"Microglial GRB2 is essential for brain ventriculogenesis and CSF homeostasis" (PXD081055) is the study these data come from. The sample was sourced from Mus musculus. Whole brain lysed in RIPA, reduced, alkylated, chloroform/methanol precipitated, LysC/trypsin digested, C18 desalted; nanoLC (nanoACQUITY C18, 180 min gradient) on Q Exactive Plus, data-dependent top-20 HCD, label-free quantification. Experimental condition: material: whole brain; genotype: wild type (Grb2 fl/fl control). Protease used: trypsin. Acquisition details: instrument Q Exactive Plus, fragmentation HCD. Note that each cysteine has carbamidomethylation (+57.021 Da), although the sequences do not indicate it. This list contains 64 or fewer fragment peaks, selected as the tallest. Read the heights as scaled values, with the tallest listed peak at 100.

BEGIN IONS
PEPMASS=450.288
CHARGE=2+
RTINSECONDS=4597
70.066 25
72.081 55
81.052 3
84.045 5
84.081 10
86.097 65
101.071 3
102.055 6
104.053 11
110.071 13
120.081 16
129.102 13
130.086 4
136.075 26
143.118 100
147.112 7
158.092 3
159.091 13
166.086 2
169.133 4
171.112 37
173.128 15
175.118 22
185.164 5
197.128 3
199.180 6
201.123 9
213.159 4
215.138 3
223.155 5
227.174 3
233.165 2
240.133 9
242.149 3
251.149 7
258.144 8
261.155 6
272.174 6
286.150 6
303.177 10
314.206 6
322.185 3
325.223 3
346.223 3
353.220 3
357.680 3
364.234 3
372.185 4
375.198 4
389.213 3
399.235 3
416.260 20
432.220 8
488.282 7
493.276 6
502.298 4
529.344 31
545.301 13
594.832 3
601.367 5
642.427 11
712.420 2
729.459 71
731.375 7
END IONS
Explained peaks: 175.118: y1, 303.177: y2, 416.260: y3, 529.344: y4, 642.427: y5, 729.459: y6, 171.112: b2, 258.144: b3, 158.092: y1-NH3, 286.150: y2-NH3, 399.235: y3-NH3, 240.133: b3-H2O, 353.220: b4-H2O, 143.118: a2, 173.128: internal-SL-CO, 199.180: internal-LL-CO, 201.123: internal-SL, 227.174: internal-LL, 242.149: internal-LQ, 314.206: internal-SLL, 72.081: imm(V), 84.045: imm(Q-NH3), 86.097: imm(L/I), 101.071: imm(Q)
Proposed sequence: AVSLLLQR, 99%
From protein: Acyl-CoA-binding domain-containing protein 6 (Acbd6, Q9D061); Observed mass: 898.561 Da